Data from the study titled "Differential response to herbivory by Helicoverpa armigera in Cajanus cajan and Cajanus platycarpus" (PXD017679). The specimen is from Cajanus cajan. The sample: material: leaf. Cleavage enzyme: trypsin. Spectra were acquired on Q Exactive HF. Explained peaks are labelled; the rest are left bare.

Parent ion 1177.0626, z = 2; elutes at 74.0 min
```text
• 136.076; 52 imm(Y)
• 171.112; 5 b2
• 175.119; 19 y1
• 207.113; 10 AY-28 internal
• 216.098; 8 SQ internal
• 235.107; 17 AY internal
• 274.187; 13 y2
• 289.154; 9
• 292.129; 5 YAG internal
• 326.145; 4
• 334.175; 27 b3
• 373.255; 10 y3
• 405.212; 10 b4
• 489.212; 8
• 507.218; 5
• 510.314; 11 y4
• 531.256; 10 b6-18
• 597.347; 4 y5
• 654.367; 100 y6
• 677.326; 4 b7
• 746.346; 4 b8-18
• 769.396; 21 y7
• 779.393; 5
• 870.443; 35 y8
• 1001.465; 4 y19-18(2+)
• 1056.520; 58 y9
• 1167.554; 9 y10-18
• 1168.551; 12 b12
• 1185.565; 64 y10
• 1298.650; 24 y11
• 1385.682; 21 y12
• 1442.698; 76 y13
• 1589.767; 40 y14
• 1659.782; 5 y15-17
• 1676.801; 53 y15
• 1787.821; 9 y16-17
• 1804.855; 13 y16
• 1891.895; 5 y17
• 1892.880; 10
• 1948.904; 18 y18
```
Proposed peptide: VAYAGSQSFGSIEWTDGSHVVR
Assignment confidence: very strong, 99%
Modified residues: none | Mass error: -1.2 ppm | Explained intensity: 95% | Bonds covered: 20 of 21 | Source protein: Subtilisin-like protease (KK1_027735, A0A151S6P4) | Residues whose order the peaks leave open: V1-A2